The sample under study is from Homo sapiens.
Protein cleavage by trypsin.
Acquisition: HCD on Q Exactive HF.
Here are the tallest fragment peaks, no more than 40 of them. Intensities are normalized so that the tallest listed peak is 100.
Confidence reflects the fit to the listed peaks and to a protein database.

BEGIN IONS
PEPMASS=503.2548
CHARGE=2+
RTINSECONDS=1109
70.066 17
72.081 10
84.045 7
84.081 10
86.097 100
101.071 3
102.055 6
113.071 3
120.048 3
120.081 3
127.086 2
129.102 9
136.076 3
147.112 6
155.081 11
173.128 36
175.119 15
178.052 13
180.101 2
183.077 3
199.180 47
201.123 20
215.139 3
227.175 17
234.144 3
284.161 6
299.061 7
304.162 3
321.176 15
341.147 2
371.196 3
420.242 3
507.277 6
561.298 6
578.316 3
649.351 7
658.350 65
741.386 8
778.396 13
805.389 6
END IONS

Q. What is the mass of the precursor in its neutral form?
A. Taking the proton mass 1.00728 off the m/z and then multiplying by 2 gives 1004.495 Da.

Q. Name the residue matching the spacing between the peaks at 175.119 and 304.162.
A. The gap comes to 129.043. The residue that fits is glutamate (E), residue mass 129.043.

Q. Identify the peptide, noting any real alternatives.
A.
  SLM(+15.99)PGSLER	confident

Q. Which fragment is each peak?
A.
  70.066 immonium P
  84.045 immonium E-H2O
  86.097 immonium L/I
  102.055 immonium E
  127.086 internal-PG-CO
  155.081 internal-PG
  173.128 a2+
  175.119 y1+
  201.123 b2+
  284.161 b3-CH4SO+
  304.162 y2+
  561.298 y5+
  658.350 y6+
  741.386 y7-CH4SO+
  805.389 y7+
Another precursor seems to contribute: LLEAASVSSK/2 at m/z 502.78, with y1+ 147.112, b2+ 227.175, y2+ 234.144, y3+ 321.176, y4+ 420.242, y5+ 507.277, y6+ 578.316, y7+ 649.351, y8+ 778.396